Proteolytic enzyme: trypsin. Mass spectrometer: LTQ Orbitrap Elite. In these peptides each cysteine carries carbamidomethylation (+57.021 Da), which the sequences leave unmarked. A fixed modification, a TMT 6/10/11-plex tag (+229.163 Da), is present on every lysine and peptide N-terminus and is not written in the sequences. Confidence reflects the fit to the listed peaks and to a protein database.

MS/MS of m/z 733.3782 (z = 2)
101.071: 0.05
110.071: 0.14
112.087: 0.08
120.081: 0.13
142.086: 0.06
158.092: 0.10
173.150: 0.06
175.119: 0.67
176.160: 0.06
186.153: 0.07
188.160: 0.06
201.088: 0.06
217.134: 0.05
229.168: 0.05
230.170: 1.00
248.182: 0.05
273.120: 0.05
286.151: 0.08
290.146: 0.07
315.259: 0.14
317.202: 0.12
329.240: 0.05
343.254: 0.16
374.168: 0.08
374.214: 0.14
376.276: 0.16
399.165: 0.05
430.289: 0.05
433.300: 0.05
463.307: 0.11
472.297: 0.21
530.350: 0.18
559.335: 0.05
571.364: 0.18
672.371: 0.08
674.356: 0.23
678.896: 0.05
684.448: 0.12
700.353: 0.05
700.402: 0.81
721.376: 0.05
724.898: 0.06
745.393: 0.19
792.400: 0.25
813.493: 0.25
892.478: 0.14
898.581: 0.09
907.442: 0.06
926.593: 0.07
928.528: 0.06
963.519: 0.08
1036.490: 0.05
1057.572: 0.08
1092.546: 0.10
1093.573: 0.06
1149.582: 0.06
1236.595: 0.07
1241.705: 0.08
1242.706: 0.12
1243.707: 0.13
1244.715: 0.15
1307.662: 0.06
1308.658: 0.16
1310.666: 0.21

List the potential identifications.
  SLEDAFAEAQR, probability 99%

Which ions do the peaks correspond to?
101.071 imm(Q), 112.087 imm(R-17), 120.081 imm(F), 158.092 y1-17, 175.119 y1, 230.170 intact tag, 286.151 y2-17, 317.202 b1, 374.214 y3, 430.289 b2, 559.335 b3, 674.356 b4, 721.376 y6, 745.393 b5, 792.400 y7, 892.478 b6, 907.442 y8, 1036.490 y9, 1092.546 b8

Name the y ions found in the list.
y1, y3, y6, y7, y8 and y9.

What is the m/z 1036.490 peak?
mz=1036.490; ion=y9; description=the last 9 residues (EDAFAEAQR), charge 1+